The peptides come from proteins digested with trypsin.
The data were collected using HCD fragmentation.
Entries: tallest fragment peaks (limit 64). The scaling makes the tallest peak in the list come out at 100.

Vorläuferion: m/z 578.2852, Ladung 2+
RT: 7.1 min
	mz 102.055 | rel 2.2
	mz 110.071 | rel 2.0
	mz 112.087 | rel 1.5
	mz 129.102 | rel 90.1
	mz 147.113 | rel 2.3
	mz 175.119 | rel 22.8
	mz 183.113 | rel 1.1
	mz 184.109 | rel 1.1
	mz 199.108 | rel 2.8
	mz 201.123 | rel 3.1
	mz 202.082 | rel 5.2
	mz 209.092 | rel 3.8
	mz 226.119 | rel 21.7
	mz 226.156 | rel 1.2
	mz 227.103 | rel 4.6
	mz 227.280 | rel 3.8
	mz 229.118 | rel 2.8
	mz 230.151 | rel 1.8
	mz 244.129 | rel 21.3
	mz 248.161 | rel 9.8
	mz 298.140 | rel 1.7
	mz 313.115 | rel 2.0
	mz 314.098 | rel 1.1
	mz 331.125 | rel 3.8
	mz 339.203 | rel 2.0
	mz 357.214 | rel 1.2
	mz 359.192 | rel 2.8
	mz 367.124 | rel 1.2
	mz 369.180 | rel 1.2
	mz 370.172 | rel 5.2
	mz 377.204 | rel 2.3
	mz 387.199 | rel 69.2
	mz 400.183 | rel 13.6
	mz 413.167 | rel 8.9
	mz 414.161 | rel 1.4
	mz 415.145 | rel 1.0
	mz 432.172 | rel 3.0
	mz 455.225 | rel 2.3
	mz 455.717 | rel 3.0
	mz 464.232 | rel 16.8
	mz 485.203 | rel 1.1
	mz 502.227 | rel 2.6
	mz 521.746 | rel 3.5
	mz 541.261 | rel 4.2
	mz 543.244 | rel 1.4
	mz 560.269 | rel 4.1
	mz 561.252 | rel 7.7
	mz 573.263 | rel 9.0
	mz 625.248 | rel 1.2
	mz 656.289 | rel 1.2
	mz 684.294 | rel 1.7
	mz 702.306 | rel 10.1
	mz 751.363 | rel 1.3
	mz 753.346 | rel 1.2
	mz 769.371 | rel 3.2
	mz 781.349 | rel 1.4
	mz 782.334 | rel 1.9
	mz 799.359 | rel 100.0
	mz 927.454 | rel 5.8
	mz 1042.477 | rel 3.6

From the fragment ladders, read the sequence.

Charge 2+ and m/z 578.2852 put the neutral mass of the precursor at 1154.556 Da.

y ions read from the C-terminal end; the starting point is water plus a proton (19.018):
y1 175.119: +156.101 = R
y3 387.199: +212.080 = a gap that may be D + P (this step gives no order)
y4 502.227: +115.028 = D
y5 573.263: +71.036 = A
y6 702.306: +129.043 = E
y7 799.359: +97.053 = P
y8 927.454: +128.095 = K
y9 1042.477: +115.023 = D
The whole peptide (MH+) lies 113.09 above the last y ion, matching L/I

b ladder from the N-terminus, baseline proton = 1.007:
b2 229.118: +228.111 = a gap that may be D + L/I, or E + V, or M + P (this step gives no order)
b3 357.214: +128.096 = K
b(n) 769.371: +412.157 = unidentified residues
Whole peptide (MH+, less water) minus the last b ion: 368.18 = unidentified residues

What the steps support is LDKPEAD{212.080}R; they leave the rest open. Read L as L or I.

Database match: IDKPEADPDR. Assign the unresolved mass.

- PD: calculated 212.080, observed 212.080
Calculated mass 1154.557 Da; observed 1154.556 Da.

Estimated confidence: confident, 99%
Fragment matches:
- 102.055: imm E
- 112.087: imm R-NH3
- 175.119: y1+
- 199.108: internal-PE-CO
- 201.123: a2+
- 209.092: internal-PE-H2O
- 226.156: internal-KP
- 227.103: internal-PE
- 229.118: b2+
- 244.129: internal-DK
- 298.140: internal-PEA
- 339.203: b3-H2O+
- 357.214: b3+
- 370.172: y3-NH3+
- 387.199: y3+
- 400.183: y7++
- 413.167: internal-PEAD
- 455.225: y8-H2O++
- 455.717: y8-NH3++
- 464.232: y8++
- 485.203: y4-NH3+
- 502.227: y4+
- 521.746: y9++
- 573.263: y5+
- 625.248: internal-PEADPD
- 684.294: y6-H2O+
- 702.306: y6+
- 751.363: b7-H2O+
- 769.371: b7+
- 781.349: y7-H2O+
- 782.334: y7-NH3+
- 799.359: y7+
- 927.454: y8+
- 1042.477: y9+